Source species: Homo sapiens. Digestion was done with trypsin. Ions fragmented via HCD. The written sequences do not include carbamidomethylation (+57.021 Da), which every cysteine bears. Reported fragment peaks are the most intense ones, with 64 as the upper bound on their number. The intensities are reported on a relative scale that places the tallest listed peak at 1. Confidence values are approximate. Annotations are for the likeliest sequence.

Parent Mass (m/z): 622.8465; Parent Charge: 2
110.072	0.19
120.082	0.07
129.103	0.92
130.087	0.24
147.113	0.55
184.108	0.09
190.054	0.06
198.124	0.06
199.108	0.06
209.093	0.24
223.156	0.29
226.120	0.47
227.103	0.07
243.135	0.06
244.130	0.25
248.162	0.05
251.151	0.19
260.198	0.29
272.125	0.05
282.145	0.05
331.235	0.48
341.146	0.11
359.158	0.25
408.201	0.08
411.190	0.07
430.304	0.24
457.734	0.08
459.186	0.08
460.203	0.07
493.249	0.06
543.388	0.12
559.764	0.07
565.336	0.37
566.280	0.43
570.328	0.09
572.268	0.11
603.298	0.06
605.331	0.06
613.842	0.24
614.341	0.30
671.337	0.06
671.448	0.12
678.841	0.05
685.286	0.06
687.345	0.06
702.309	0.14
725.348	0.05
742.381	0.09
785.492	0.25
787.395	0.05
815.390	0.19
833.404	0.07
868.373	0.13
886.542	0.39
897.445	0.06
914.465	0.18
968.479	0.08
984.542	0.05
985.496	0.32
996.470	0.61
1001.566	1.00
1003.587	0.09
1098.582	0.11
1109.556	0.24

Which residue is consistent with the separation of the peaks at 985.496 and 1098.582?
They sit 113.086 apart, and that matches leucine or isoleucine (L/I) (residue mass 113.084).

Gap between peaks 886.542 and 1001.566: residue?
The interval measures 115.024 and matches asparagine (N) with deamidation, residue mass 115.027.

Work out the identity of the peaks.
y1-H2O 129.10, y1-NH3 130.09, y1 147.11, b2-H2O 226.12, b2-NH3 227.10, b2 244.13, y2 260.20, y3 331.24, b3-H2O 341.15, b3 359.16, b7 2+ 408.20, y4 430.30, b8 2+ 457.73, internal N(+0.98)TNQ 459.19, b4 460.20, b9 2+ 493.25, y5 543.39, y10 2+ 565.34, precursor-H2O 2+ 613.84, precursor-NH3 2+ 614.34, y6 671.45, b6-NH3 685.29, b6 702.31, y7 785.49, a7 787.40, b7 815.39, y8 886.54, b8 914.47, b9-NH3 968.48, y9-NH3 984.54, b9 985.50, y9 1001.57, b10 1098.58

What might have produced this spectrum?
DKN(+0.98)TNQIVAIK
Certainty: almost certain
Alternatives: none

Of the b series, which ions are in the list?
b2, b3, b4, b6, b7, b8, b9 and b10.

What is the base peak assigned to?
m/z 1001.566 = y9; the last 9 residues (NTNQIVAIK), charge 1+.

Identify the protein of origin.
Cyclin-dependent kinase 7 (CDK7, P50613), residues 31 to 41.

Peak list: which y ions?
y1, y2, y3, y4, y5, y6, y7, y8, y9 and y10.